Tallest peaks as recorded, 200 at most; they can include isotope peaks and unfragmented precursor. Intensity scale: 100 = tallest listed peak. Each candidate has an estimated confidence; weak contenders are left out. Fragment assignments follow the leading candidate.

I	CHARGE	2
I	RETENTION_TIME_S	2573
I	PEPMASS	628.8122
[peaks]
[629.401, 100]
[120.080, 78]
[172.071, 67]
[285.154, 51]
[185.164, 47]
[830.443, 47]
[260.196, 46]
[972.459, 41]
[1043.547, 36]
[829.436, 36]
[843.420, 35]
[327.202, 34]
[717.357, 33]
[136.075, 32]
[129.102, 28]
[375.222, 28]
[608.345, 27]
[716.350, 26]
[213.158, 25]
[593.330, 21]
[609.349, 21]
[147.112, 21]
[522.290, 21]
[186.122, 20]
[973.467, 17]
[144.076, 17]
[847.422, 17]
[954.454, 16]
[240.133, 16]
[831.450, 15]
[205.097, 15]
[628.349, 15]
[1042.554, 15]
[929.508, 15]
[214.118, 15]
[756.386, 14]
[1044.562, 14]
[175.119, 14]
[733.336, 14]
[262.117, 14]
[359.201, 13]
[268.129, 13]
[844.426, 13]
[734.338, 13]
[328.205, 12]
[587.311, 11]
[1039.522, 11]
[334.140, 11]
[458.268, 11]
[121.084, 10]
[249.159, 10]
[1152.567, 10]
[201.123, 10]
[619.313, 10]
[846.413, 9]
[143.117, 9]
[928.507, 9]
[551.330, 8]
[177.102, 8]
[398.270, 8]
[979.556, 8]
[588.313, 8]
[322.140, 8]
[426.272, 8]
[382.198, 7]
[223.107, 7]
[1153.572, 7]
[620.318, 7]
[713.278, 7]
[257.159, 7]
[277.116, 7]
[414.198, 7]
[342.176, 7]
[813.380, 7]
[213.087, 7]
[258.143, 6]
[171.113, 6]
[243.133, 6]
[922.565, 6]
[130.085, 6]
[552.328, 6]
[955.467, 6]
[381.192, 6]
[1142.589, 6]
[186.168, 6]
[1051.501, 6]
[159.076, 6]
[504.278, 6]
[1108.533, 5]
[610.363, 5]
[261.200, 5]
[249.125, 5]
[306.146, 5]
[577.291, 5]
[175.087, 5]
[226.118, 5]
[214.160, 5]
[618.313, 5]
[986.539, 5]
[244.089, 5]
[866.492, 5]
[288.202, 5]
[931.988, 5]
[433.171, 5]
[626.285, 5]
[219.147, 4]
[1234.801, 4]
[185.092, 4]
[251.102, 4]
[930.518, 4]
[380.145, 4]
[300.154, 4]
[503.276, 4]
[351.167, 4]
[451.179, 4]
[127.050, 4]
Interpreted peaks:
147.112	y1 +K
260.196	y2 +L
375.222	y3 +N(deam)
522.290	y4 +F
593.330	y5 +A
756.386	y6 +Y
843.420	y7 +S
972.459	y8 +E
172.071	b2 +NG
285.154	b3 +L
414.198	b4 +E
129.102	y1-H2O
130.085	y1-NH3
504.278	y4-H2O
954.454	y8-H2O
268.129	b3-NH3
144.076	a2
257.159	a3
300.154	GLE internal
322.140	SYA internal
334.140	AFN(deam) internal
380.145	ESY internal
451.179	ESYA internal
120.080	imm. F
136.075	imm. Y
121.084	imm. F isotope
261.200	y2 isotope
844.426	y7 isotope
973.467	y8 isotope
Sequences that fit:
1. NGLESYAFN(deam)LK	high, 99%
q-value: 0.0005
Source protein: Heat shock protein hsp-1 (hsp-1, P09446)
Position in protein: 541-551
Protein's organism: Caenorhabditis elegans
Neutral mass: 1255.610 Da
Residues whose order the peaks leave open: N1-G2

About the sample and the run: The sample was obtained from Caenorhabditis elegans. Recorded for this sample: material: embryos; treatment: heat stress (26 °C); extract: GFP-Trap immunoprecipitation. Proteins were subjected to digestion with trypsin. Instrument: Orbitrap Exploris 480; fragmentation: HCD.